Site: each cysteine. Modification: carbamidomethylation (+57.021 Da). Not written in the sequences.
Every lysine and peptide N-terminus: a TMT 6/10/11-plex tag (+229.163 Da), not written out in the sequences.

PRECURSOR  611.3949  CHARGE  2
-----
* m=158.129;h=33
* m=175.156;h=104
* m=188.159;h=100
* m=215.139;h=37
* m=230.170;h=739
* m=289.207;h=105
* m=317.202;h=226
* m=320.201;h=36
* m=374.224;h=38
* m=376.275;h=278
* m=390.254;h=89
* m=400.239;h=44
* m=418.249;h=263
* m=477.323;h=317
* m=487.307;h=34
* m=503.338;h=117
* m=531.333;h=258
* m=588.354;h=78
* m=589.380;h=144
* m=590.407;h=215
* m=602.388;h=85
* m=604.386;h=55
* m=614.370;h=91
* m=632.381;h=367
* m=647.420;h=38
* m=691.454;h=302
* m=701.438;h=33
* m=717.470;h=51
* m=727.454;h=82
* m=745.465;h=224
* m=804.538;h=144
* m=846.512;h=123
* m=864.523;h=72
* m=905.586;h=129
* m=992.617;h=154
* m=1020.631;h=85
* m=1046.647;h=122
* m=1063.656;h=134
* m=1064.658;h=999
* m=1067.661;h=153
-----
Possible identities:
1. STLTLTK (0.98)
Modifications: only the fixed ones | Molecular formula: C49[13C]8H102N10[15N]2O16 | Calculated mass: 1220.7746 Da | Error: +0.5 ppm | Matched intensity: 65% | Bond coverage: 6 of 6 | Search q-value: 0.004 | Neutral mass: 1220.775 Da | Termini: one end was not made by the enzyme
Marked peaks:
| m/z | ion |
|---|---|
| 230.17 | cleaved tag |
| 632.38 | b4 |
| 477.32 | y2 |
| 691.45 | y4 |
| 376.28 | y1 |
| 418.25 | b2 |
| 531.33 | b3 |
| 317.20 | b1 |
| 745.47 | b5 |
| 590.41 | y3 |
| 804.54 | y5 |
| 905.59 | y6 |
| 846.51 | b6 |
| 503.34 | a3 |
| 289.21 | a1 |
| 614.37 | b4-H2O |
| 390.25 | a2 |
| 602.39 | precursor-H2O++ |
| 727.45 | b5-H2O |
| 604.39 | a4 |
| 717.47 | a5 |
| 400.24 | b2-H2O |
| 215.14 | int. TL |

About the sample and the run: Organism: Drosophila melanogaster. Experimental condition: material: embryos; time: 18-24 h after egg laying; extract: anti-HA immunoprecipitation; mixed conditions: BRWD3-HA IP and Oregon-R control IP, 3 replicates each. Proteins were cut into peptides with trypsin. Instrument: Orbitrap Fusion (fragmentation by HCD).